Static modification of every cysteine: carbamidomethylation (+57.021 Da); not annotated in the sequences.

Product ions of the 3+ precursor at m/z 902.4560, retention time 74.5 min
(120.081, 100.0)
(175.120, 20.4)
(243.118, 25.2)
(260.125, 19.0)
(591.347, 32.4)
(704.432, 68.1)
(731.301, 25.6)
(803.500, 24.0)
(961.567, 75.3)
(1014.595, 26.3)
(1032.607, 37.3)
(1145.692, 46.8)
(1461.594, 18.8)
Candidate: TGTLESNYCSSNFVLAGTVITTITR (90%)
Mods: only the fixed ones
Molecular formula: C116H189N31O41S
Monoisotopic mass: 2704.3378 Da
Mass error: +3.1 ppm
Explained intensity: 90%
Backbone bonds with an ion: 9 of 24
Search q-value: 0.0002
Protein match: Procollagen C-endopeptidase enhancer 2 (PCOLCE2, A0A9L0S491)
Protein positions: 303-327
Observed mass: 2704.346 Da
Fragment assignments: 120.081 imm. F, 175.120 y1, 260.125 b3, 591.347 y5, 704.432 y6, 803.500 y7, 961.567 y9, 1014.595 y10-H2O, 1032.607 y10, 1145.692 y11, 1461.594 b13

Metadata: Sample: Equus caballus. Experimental condition: material: synovial fluid; extract: ProteoMiner depleted. Peptides were produced with trypsin as the protease. The peptides were measured on Q Exactive.